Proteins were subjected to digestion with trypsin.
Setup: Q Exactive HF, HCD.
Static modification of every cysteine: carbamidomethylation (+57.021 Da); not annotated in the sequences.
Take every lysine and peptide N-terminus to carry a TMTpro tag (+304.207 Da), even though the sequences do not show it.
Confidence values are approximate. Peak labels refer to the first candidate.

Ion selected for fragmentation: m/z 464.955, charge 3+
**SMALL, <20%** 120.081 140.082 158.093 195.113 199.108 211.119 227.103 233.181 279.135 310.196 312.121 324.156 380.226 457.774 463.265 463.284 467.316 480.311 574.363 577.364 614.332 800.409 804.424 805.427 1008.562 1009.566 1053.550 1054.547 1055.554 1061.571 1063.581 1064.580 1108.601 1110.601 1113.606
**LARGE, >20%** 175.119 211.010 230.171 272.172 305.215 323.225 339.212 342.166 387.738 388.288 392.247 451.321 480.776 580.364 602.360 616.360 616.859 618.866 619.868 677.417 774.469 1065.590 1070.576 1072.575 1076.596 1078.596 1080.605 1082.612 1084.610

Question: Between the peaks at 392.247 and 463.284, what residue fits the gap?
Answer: Taking the difference yields 71.037, in agreement with alanine (A), residue mass 71.037.

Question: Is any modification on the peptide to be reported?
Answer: No, none.

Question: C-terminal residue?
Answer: Residue: lysine (K).

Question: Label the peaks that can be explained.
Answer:
* 305.215 = whole tag
* 310.196 = b3^2+
* 339.212 = y3^2+
* 387.738 = y4^2+
* 392.247 = b1
* 451.321 = y1
* 463.284 = b2
* 580.364 = y2
* 602.360 = b3-NH3
* 677.417 = y3
* 774.469 = y4

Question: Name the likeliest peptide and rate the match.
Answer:
  SARPPEK (confidence 0.99)

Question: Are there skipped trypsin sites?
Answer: No.

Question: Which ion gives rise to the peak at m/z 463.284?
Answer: What appears at m/z 463.284 is b2, namely the first 2 residues (SA), charge 1+.

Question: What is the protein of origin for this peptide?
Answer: Cell division cycle-associated 7-like protein (Cdca7l, Q922M5), residues 262 to 268.

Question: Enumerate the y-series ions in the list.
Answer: y1, y2, y3 and y4.